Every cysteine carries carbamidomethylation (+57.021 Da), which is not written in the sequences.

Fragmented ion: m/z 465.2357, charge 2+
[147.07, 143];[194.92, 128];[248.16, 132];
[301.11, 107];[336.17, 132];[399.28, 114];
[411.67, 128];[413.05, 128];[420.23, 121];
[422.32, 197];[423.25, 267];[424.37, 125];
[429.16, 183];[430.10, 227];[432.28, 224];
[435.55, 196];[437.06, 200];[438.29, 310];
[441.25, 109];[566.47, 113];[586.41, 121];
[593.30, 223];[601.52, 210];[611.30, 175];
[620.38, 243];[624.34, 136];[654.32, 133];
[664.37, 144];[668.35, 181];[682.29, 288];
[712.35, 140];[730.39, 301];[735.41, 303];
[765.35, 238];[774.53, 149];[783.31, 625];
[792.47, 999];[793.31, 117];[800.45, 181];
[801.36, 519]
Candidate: HGDLSTATK
Estimated confidence: 99%
Alternatives: none
Modifications: none
Molecular formula: C38H64N12O15
Theoretical neutral mass: 928.4614 Da
Share of listed intensity explained: 48%
Bonds covered: 8 of 8
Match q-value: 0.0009
Neutral mass: 928.457 Da
Residues whose order the peaks leave open: none
What each peak is: [(147.07, "y1"), (248.16, "y2"), (420.23, "y4"), (620.38, "y6"), (735.41, "y7"), (792.47, "y8"), (423.25, "b4"), (611.30, "b6"), (682.29, "b7"), (783.31, "b8"), (593.30, "b6-H2O"), (664.37, "b7-H2O"), (765.35, "b8-H2O"), (654.32, "a7"), (793.31, "y8 M+1")]

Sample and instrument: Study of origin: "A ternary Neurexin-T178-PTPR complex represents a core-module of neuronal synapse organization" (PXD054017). The study's record names Mus musculus and Rattus norvegicus. Sample details: material: brain membrane fraction; treatment: affinity purification with anti-CAC1A; method: Orbitrap Elite, CID top10. For digestion, trypsin was used. For these spectra the fragmentation method was CID. Fragment tolerance: 0.5 m/z.